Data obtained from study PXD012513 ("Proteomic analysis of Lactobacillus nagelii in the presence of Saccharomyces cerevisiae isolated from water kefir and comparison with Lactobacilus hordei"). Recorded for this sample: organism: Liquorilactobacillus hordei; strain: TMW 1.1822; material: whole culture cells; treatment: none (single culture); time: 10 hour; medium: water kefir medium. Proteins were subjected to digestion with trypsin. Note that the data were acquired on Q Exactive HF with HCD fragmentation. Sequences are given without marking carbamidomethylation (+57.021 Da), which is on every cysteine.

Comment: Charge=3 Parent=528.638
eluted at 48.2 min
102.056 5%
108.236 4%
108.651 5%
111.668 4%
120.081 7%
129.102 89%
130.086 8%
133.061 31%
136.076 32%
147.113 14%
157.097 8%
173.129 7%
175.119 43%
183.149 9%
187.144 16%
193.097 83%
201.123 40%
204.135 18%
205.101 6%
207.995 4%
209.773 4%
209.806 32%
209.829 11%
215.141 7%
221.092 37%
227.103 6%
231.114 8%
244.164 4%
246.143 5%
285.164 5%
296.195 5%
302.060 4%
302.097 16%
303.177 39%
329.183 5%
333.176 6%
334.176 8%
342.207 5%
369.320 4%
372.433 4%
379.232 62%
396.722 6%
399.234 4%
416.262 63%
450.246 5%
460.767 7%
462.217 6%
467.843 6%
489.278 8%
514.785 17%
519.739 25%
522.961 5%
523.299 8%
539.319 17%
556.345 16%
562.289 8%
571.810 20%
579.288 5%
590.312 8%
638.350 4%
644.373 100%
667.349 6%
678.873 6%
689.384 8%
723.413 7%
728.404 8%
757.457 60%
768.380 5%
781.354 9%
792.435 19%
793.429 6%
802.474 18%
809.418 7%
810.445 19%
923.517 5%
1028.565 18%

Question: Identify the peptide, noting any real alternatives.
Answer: KVTINPELVKEEGK
How sure: secure, 99%

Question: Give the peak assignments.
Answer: 147.113: y1, 204.135: y2, 333.176: y3, 462.217: y4, 590.312: y5, 689.384: y6, 802.474: y7, 1028.565: y9, 514.785: y9^2, 571.810: y10^2, 678.873: y12^2, 728.404: y13^2, 556.345: b5, 129.102: y1-H2O, 130.086: y1-NH3, 539.319: b5-NH3, 489.278: b9-NH3^2, 522.961: prec-NH3^3, 102.056: imm E, 523.299: prec-NH3^3 isotope

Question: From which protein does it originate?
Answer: Phosphoglucomutase (BSQ49_03095, A0A3Q8C8Z5, Liquorilactobacillus hordei), residues 217 to 230.

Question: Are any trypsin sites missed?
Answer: n = 2; after K1 and K10.

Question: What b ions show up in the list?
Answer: b5.